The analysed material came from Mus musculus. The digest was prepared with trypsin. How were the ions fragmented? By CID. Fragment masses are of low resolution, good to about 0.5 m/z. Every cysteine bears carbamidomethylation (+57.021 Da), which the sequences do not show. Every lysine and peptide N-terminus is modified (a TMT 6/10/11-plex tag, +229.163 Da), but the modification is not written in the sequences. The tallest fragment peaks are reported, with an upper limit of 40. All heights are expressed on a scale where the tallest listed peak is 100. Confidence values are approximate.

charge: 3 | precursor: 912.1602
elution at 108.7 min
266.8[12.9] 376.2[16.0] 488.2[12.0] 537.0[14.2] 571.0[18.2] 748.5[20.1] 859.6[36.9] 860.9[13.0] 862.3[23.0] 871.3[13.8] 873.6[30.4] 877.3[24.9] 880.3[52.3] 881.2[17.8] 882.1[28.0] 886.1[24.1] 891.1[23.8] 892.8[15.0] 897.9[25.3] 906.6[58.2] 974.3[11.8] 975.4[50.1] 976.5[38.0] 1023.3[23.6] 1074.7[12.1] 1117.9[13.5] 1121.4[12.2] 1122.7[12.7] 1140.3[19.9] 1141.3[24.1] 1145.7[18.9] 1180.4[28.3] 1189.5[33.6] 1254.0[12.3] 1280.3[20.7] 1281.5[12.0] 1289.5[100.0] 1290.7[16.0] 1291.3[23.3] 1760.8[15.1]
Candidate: QSGSTTALPLYFVGLYCDRK
Certainty: fairly high
Other possibilities: none close
Elemental formula: C118[13C]8H198N28[15N]2O35S; Calculated mass: 2733.4566 Da; Mass error: +0.8 ppm; Matched intensity: 40%; Backbone bonds with an ion: 10 of 19; Protein: Large ribosomal subunit protein mL44 (Mrpl44, Q9CY73); Residues: 260-279; Organism: Mus musculus; Neutral mass: 2733.459 Da; Residues whose order the peaks leave open: G3-T5, T6-A7, L10-F12, G14-D18
Fragment ions: 880.3: y12(2+), 975.4: b8, 976.5: b8 isotope, 1189.5: y19(2+), 1180.4: b19(2+) or y19-18(2+), 1023.3: y15(2+), 862.3: b7, 748.5: b12(2+), 1140.3: y7, 1145.7: y18(2+), 571.0: y7(2+) or b4-18, 376.2: y1, 537.0: b9(2+), 871.3: y12-18(2+), 266.8: y2(2+), 488.2: b8(2+)